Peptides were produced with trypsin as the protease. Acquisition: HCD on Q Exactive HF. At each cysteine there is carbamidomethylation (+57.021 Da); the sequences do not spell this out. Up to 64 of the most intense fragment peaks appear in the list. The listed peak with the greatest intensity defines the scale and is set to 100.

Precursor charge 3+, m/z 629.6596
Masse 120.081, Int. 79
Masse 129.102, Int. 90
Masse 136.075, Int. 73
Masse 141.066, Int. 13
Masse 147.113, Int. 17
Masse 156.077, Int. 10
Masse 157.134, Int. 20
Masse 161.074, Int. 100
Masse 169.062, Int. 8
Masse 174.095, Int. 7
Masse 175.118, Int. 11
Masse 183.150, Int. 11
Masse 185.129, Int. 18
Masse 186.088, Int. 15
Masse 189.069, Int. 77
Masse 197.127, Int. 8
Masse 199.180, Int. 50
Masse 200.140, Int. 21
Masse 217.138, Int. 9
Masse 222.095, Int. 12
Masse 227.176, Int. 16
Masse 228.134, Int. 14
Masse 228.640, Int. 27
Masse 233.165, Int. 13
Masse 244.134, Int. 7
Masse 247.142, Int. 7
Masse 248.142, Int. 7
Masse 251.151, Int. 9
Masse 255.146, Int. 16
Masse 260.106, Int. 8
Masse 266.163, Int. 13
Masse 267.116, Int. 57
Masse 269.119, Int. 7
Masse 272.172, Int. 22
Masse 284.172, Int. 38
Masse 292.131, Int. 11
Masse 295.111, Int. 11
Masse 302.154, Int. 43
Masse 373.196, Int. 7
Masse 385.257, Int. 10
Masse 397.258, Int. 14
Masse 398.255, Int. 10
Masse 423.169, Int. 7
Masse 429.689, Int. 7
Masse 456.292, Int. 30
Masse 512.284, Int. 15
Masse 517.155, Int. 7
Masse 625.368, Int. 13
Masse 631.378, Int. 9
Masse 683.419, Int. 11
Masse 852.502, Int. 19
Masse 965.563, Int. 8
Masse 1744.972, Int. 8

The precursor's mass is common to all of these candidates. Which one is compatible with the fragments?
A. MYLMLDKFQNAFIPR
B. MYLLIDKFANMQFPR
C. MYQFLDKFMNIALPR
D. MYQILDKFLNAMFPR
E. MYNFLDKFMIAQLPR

Candidate C, MYQFLDKFMNIALPR. Ion types: b and y; matched: 4 for A, 3 for B, 7 for C, 4 for D and 4 for E.

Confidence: high
Interpreted peaks: 120.081 imm F | 136.075 imm Y | 175.118 y1 | 255.146 y2-NH3 | 267.116 a2 | 272.172 y2 | 295.111 b2 | 385.257 y3 | 423.169 b3 | 456.292 y4 | 683.419 y6